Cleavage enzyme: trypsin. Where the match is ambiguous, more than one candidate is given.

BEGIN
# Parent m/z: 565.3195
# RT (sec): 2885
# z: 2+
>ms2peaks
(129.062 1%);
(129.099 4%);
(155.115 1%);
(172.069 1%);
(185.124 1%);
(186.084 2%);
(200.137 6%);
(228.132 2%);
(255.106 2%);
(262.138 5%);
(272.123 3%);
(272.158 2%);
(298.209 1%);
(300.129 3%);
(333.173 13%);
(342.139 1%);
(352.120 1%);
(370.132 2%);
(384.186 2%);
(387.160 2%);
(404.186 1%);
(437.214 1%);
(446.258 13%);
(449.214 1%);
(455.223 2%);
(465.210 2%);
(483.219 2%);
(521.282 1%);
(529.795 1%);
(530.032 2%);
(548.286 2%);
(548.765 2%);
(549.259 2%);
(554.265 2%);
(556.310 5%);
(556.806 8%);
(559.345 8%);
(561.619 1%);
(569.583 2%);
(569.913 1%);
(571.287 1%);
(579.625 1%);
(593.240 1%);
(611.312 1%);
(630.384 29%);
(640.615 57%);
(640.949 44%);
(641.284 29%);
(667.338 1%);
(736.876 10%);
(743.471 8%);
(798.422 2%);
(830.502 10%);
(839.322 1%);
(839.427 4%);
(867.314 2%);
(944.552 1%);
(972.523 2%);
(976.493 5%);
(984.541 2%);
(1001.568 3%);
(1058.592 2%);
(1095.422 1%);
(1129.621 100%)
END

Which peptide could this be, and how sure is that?
AGGNSLAIIADK
Match probability: 90%

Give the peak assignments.
b3: 186.084
y2: 262.138
int SLA: 272.158
b4: 300.129
y3: 333.173
b5-NH3: 370.132
b5: 387.160
y4: 446.258
b6-NH3: 483.219
y11-NH3²⁺: 521.282
y11²⁺: 529.795
b7-NH3: 554.265
precursor-H2O²⁺: 556.310
precursor-NH3²⁺: 556.806
y5: 559.345
b7: 571.287
y6: 630.384
b8-NH3: 667.338
y7: 743.471
y8: 830.502
y9: 944.552
y10-NH3: 984.541
y10: 1001.568
y11: 1058.592
precursor: 1129.621

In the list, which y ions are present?
y2, y3, y4, y5, y6, y7, y8, y9, y10 and y11.

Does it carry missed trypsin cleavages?
No missed cleavages.

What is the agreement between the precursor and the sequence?
From the calculated m/z, 565.3142, an error of +9.3 ppm follows.